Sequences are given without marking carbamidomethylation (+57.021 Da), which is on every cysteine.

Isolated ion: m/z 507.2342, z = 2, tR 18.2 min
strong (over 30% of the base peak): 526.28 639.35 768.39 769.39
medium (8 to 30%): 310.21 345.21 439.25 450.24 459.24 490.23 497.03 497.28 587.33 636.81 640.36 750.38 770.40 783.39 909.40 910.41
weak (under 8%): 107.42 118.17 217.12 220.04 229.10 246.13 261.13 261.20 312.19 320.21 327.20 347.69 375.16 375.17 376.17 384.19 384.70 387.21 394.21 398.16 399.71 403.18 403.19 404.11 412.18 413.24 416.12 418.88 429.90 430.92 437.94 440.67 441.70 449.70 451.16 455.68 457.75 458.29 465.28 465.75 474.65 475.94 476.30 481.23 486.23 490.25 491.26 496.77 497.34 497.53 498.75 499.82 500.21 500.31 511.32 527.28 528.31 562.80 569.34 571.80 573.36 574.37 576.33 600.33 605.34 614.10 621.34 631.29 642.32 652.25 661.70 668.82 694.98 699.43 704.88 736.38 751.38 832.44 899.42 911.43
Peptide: NMELSEKY [confident, 99%]
Modified residues: none; Precursor error: +0.3 ppm; Explained intensity: 45%; Protein's organism: Homo sapiens; Order not fixed by the main ion series: none
Fragment assignments:
310.21	y2
439.25	y3
526.28	y4
639.35	y5
768.39	y6
899.42	y7
450.24	y7++
246.13	b2
375.16	b3
832.44	b7
621.34	y5-H2O
750.38	y6-H2O
229.10	b2-NH3
527.28	y4 13C
640.36	y5 13C
769.39	y6 13C

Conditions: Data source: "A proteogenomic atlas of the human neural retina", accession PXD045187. Derived from Homo sapiens. Proteogenomic atlas of the healthy human neural retina, combining long-read RNA sequencing, whole-genome sequencing and shotgun proteomics to find novel transcript and protein isoforms. Neural retina from three donors without visual impairment was digested with several proteases to maximise coverage and searched against a custom database of predicted novel open reading frames. Digestion: chymotrypsin. MS used: timsTOF Pro 2. Fragment masses are of low resolution, good to about 0.5 m/z.